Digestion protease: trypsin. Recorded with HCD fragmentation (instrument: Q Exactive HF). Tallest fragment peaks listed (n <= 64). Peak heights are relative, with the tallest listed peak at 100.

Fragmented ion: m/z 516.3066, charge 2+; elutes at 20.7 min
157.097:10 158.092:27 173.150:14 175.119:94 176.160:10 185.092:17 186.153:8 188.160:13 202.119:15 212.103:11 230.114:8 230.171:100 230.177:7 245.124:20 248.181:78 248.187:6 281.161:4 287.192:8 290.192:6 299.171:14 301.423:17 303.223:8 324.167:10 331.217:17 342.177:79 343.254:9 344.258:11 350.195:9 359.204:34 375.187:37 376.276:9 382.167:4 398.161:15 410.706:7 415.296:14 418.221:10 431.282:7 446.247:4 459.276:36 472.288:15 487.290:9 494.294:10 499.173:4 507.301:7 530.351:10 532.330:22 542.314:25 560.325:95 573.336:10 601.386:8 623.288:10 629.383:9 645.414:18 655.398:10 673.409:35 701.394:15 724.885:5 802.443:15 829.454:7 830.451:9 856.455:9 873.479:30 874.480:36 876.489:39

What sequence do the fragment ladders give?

For the precursor at m/z 516.3066 in charge state 2+, the neutral mass is 1030.599 Da.

Reading the y ions from the C-terminus, with water plus a proton (19.018) as the start:
y1 175.119: +156.101 = R
y3 359.204: +184.085 = a gap that fits P + S (order open)
y4 472.288: +113.084 = L/I
y5 573.336: +101.048 = T
y6 701.394: +128.058 = Q
From the final y ion to the full peptide (MH+): 330.21 = T with the terminal +229.16

b ladder as read from the N-terminus, with a proton (1.007) as the base:
b1 331.217: +330.210 = T with the terminal +229.16
b2 459.276: +128.059 = Q
b3 560.325: +101.049 = T
b4 673.409: +113.084 = L/I
MH+ minus water minus the last b ion: 340.19 = a stretch of undetermined residues

Result: [TMT6plex]-TQTL[184.085 Da]R, incomplete where a mass is shown. Mass does not tell L from I, so L stands for either.

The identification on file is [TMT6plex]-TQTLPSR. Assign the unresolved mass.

184.085 = PS (calculated 184.085)
The whole peptide comes to 1030.597 Da, against 1030.599 measured.

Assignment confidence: fairly high, 95%
What each peak is:
230.17  intact tag
560.33  b3
175.12  y1
342.18  y3-NH3
459.28  b2
673.41  b4
359.20  y3
158.09  y1-NH3
542.31  b3-H2O
532.33  a3
245.12  y2-NH3
645.41  a4
331.22  b1
185.09  PS internal
701.39  y6
472.29  y4
202.12  QT-CO internal
212.10  QT-H2O internal
573.34  y5
655.40  b4-H2O
157.10  PS-CO internal
230.11  QT internal
303.22  a1
507.30  precursor-H2O^2
431.28  a2